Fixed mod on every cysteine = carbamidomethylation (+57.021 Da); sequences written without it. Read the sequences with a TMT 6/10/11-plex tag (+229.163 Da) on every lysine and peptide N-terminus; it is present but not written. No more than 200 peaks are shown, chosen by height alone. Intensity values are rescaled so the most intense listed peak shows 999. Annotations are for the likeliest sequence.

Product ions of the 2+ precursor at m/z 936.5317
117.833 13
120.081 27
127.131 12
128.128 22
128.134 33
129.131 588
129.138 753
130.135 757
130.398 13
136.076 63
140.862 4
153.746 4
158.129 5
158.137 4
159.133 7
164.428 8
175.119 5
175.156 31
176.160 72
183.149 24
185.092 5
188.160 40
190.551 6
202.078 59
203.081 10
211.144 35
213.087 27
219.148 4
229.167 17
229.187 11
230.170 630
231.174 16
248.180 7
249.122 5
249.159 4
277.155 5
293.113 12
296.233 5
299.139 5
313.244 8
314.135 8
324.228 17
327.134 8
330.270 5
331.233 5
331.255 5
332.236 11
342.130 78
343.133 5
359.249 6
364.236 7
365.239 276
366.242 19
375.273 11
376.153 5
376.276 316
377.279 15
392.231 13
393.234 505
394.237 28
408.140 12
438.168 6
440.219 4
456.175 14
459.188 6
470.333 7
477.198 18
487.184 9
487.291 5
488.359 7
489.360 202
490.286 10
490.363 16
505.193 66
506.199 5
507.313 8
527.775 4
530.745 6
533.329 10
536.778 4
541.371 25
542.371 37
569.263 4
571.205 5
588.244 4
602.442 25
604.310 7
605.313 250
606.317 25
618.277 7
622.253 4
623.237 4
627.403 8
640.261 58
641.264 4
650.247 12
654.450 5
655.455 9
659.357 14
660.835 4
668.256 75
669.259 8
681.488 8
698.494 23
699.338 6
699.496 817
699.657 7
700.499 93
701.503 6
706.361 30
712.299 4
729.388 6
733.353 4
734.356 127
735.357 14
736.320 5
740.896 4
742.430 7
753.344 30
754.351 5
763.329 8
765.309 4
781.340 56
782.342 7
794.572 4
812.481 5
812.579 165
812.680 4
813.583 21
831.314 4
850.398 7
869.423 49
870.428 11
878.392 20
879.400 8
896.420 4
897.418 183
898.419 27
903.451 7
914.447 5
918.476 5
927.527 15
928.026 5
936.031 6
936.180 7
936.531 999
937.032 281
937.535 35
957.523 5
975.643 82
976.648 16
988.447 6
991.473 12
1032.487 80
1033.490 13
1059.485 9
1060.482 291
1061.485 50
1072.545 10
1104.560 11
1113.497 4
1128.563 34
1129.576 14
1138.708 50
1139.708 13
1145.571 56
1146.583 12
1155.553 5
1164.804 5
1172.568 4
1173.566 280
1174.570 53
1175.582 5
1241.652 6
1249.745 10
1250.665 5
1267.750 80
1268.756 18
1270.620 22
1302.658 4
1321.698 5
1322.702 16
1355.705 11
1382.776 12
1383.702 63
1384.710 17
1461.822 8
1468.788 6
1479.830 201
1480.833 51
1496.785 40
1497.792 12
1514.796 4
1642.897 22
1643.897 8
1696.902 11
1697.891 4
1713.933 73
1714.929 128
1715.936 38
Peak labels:
  376.276 y(1)
  489.360 y(2)
  602.442 y(3)
  699.496 y(4)
  812.579 y(5)
  975.643 y(6)
  1138.708 y(7)
  1267.750 y(8)
  1382.776 y(9)
  1479.830 y(10)
  393.234 b(1)
  490.286 b(2)
  605.313 b(3)
  734.356 b(4)
  897.418 b(5)
  1060.482 b(6)
  1173.566 b(7)
  1270.620 b(8)
  1383.702 b(9)
  1496.785 b(10)
  359.249 y(1)-NH3
  681.488 y(4)-H2O
  1249.745 y(8)-H2O
  1461.822 y(10)-H2O
  1155.553 b(7)-H2O
  365.239 a(1)
  706.361 a(4)
  869.423 a(5)
  1032.487 a(6)
  1145.571 a(7)
  1355.705 a(9)
  1468.788 a(10)
  927.527 precursor-H2O++
  936.531 precursor++
  183.149 int(LP-CO)
  185.092 int(PD-CO)
  211.144 int(LP)
  213.087 int(PD)
  249.159 int(YL-CO)
  277.155 int(YL)
  293.113 int(EY)
  299.139 int(YY-CO)
  324.228 int(LPI)
  327.134 int(YY)
  342.130 int(PDE)
  408.140 int(DEY)
  438.168 int(EYY-H2O)
  440.219 int(YYL)
  456.175 int(EYY)
  487.291 int(YLPI)
  505.193 int(PDEY)
  569.263 int(EYYL)
  571.205 int(DEYY)
  668.256 int(PDEYY)
  781.340 int(PDEYYL)
  136.076 immonium Y
  230.170 whole tag
  127.131 reporter ion
  128.128 reporter ion
  128.134 reporter ion
  129.131 reporter ion
  129.138 reporter ion
  130.135 reporter ion
  231.174 whole tag isotope
  343.133 int(PDE) isotope
  366.242 a(1) isotope
  377.279 y(1) isotope
  394.237 b(1) isotope
  490.363 y(2) isotope
  506.199 int(PDEY) isotope
  606.317 b(3) isotope
  669.259 int(PDEYY) isotope
  700.499 y(4) isotope
  701.503 y(4) 2nd isotope
  735.357 b(4) isotope
  782.342 int(PDEYYL) isotope
  813.583 y(5) isotope
  870.428 a(5) isotope
  898.419 b(5) isotope
  928.026 precursor-H2O++ isotope
  937.032 precursor++ isotope
  937.535 precursor++ 2nd isotope
  976.648 y(6) isotope
  1033.490 a(6) isotope
  1061.485 b(6) isotope
  1139.708 y(7) isotope
  1146.583 a(7) isotope
  1174.570 b(7) isotope
  1175.582 b(7) 2nd isotope
  1268.756 y(8) isotope
  1384.710 b(9) isotope
  1480.833 y(10) isotope
  1497.792 b(10) isotope
Sequences that fit: {"YPDEYYLPIIK": "99%"}
Elemental formula: C86[13C]8H140N14[15N]2O23; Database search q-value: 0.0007; From protein: Oxidoreductase (AOB46_16735, A0A0N0ZT67); Residues: 233-243

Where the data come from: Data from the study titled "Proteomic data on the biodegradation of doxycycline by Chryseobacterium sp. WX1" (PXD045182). Material from Chryseobacterium sp. P567 was analysed. Sample conditions: strain: WX1; material: cells; time: 24 h; medium: doxycycline degradation medium. Protease for the digest: trypsin. Mass spectrometer Orbitrap Exploris 480, fragmentation HCD.